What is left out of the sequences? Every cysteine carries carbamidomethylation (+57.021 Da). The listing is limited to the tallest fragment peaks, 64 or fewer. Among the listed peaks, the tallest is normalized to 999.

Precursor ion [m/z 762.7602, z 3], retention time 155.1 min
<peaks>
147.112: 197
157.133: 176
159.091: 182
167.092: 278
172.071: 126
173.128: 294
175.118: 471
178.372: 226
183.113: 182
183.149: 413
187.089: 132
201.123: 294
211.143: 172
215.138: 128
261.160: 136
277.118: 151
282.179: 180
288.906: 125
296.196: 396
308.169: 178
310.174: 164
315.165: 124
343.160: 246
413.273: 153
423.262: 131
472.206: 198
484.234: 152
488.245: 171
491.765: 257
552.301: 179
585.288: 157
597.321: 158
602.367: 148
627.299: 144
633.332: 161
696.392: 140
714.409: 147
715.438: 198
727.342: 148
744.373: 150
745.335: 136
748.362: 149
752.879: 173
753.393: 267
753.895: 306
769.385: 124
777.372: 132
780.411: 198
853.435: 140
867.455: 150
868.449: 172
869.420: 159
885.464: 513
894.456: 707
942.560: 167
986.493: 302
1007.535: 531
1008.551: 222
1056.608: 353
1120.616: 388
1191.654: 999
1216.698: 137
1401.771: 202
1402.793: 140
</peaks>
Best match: VTLVDSVGNPIAILNDIEIYK
Est. probability: 99%
Next best: none
Share of listed intensity explained: 48%
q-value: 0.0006
Measured neutral mass: 2285.259 Da
Order not fixed by the main ion series: V1-T2, L3-V4, D5-N9, P10-I11, D16-I17
Peaks accounted for:
147.11  y1
172.07  internal-GN
173.13  a2
183.11  b2-H2O
183.15  internal-PI-CO
201.12  b2
211.14  internal-PI
215.14  internal-TL
282.18  internal-PIA
296.20  b3-H2O
310.17  y2
343.16  internal-LND
413.27  b4
423.26  y3
552.30  y4
597.32  b6-H2O
696.39  b7-H2O
780.41  y6
867.46  b9-H2O
885.46  b9
894.46  y7
1007.54  y8
1120.62  y9
1191.65  y10

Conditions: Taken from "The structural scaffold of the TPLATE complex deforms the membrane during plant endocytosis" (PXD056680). The material is from Arabidopsis thaliana. The digestion used trypsin.